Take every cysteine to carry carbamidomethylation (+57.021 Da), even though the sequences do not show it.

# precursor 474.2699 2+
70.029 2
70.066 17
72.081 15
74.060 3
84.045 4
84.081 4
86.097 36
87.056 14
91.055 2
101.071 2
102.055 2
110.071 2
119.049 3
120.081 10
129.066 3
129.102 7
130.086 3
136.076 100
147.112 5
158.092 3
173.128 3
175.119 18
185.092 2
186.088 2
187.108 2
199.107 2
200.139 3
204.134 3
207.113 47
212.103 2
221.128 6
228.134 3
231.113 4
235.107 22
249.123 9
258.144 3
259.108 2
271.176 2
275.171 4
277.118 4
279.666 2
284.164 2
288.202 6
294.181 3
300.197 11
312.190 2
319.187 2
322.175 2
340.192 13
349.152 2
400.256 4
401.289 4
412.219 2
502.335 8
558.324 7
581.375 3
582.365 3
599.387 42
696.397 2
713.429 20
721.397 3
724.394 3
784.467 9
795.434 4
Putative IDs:
1) YANPTLLR (99%)
PTMs: none
Calculated mass: 946.5236 Da
Bond coverage: 7 of 7
Observed mass: 946.525 Da
Explained peaks:
| m/z | ion |
|---|---|
| 70.066 | immonium P |
| 74.060 | immonium T |
| 86.097 | immonium L/I |
| 87.056 | immonium N |
| 136.076 | immonium Y |
| 158.092 | y1-17 |
| 175.119 | y1 |
| 186.088 | internal AN |
| 199.107 | internal PT |
| 207.113 | a2 |
| 212.103 | internal NP |
| 235.107 | b2 |
| 271.176 | y2-17 |
| 288.202 | y2 |
| 294.181 | internal PTL-18 |
| 300.197 | y5^2 |
| 312.190 | internal PTL |
| 349.152 | b3 |
| 401.289 | y3 |
| 502.335 | y4 |
| 581.375 | y5-18 |
| 582.365 | y5-17 |
| 599.387 | y5 |
| 696.397 | y6-17 |
| 713.429 | y6 |
| 784.467 | y7 |

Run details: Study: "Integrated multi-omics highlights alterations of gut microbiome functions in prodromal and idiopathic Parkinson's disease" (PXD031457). Sample details: organism: human gut metagenome; material: feces. Cleaved with trypsin. Instrument for these spectra: Q Exactive HF.